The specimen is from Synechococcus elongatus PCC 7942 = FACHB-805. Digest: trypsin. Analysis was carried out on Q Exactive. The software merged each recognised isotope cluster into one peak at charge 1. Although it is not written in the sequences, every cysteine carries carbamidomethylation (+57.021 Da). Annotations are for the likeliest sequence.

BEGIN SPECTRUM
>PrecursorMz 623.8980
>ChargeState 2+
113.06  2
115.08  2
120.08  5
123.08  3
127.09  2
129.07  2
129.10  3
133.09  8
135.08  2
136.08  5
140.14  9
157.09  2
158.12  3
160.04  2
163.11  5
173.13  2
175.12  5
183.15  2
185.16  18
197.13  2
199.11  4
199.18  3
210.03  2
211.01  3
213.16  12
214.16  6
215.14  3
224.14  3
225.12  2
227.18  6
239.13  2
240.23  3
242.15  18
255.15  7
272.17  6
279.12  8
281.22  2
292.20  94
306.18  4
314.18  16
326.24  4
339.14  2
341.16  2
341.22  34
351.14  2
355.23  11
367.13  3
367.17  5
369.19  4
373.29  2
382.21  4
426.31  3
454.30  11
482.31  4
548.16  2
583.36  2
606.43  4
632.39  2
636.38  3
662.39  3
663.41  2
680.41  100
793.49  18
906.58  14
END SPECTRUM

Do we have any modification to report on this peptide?
No, none.

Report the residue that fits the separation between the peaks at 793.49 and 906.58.
The difference is 113.09, which corresponds to leucine or isoleucine (L/I), residue mass 113.08.

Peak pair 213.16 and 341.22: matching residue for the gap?
The gap equals 128.06 and corresponds to glutamine (Q), which has a residue mass of 128.06.

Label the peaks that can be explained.
y_1 175.12, y_2 272.17, y_4 482.31, y_5 583.36, y_6 680.41, y_7 793.49, y_8 906.58, b_2 213.16, b_3 341.22, b_4 454.30, y_2-NH3 255.15, y_6-H2O 662.39, a_2 185.16, a_4 426.31, int. PT 199.11, int. LL-CO 199.18, int. LQ-CO 214.16, int. LL 227.18, int. LQ 242.15, int. LQL 355.23

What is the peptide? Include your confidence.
{"VLQLLPTPIPR": 0.99}

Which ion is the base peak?
The signal at m/z 680.41 corresponds to y_6, namely the last 6 residues (PTPIPR), charge 1+.

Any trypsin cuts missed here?
No missed sites.

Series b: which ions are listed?
b2, b3 and b4.

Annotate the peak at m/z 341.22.
That peak, m/z 341.22, is b_3: the first 3 residues (VLQ), charge 1+.